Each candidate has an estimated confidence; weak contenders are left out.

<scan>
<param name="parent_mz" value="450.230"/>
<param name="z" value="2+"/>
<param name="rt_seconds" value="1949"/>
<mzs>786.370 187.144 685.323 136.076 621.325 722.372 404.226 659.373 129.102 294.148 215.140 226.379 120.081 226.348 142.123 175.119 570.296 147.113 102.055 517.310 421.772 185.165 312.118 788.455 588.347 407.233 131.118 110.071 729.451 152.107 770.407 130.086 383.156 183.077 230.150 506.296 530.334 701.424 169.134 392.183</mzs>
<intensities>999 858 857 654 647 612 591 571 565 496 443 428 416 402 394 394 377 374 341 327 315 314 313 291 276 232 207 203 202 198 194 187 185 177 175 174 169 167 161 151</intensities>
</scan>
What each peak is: 404.226 is y3; 175.119 is y1; 102.055 is a1; 517.310 is y4; 312.118 is b3; 588.347 is y5; 383.156 is b4; 183.077 is b2-H2O
Proposed peptides:
1. EAE(-h2o)ALTQR, moderate
2. E(-h2o)AEALTQR, very weak
Localization is not certain.
Source protein: Myosin-14 (MYH14, Q7Z406)
Location: 1417-1424
Taxon: Homo sapiens
Precursor neutral mass: 898.445 Da

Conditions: Sample species: Homo sapiens. Conditions of this sample: strain: MCF7; material: cells; extract: pan-14-3-3 immunoprecipitation. Proteins were digested with trypsin. The fragmentation method was HCD, and the measurements were made on Orbitrap Exploris 480.